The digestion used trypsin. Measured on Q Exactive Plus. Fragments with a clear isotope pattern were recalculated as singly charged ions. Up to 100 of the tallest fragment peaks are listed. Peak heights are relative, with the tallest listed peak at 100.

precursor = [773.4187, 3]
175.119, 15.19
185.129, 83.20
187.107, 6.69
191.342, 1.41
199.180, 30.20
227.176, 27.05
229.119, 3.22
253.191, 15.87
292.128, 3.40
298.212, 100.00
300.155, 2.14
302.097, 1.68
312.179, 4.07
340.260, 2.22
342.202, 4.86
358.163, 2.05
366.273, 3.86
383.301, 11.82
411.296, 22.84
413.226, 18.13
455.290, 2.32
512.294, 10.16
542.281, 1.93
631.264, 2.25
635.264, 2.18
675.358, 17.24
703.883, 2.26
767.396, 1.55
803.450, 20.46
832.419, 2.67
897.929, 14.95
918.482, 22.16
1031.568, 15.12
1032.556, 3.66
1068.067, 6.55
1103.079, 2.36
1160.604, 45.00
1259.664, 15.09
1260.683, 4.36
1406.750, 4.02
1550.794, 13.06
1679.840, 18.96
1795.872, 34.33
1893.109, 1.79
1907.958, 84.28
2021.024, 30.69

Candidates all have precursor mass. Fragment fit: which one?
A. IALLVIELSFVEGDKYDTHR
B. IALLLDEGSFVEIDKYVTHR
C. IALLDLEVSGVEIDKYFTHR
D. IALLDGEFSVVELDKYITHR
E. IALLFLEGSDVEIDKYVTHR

Choice B (IALLLDEGSFVEIDKYVTHR).

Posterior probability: 99%
Fragment annotation: y1 (175.12), y2 (312.18), y3 (413.23), y4 (512.29), y5 (675.36), y6 (803.45), y7 (918.48), y8 (1031.57), y9 (1160.60), y10 (1259.66), y11 (1406.75), y11²⁺ (703.88), y13 (1550.79), y14 (1679.84), y15²⁺ (897.93), y16 (1907.96), y17 (2021.02), y19²⁺ (1103.08), b2 (185.13), b3 (298.21), b4 (411.30), y13-NH3²⁺ (767.40), a4 (383.30), internal-LL-CO (199.18), internal-LL (227.18), internal-LD (229.12), internal-GSF (292.13), internal-DEG (302.10), internal-LLL (340.26), internal-LLD (342.20), internal-LDE (358.16), internal-LLLD (455.29)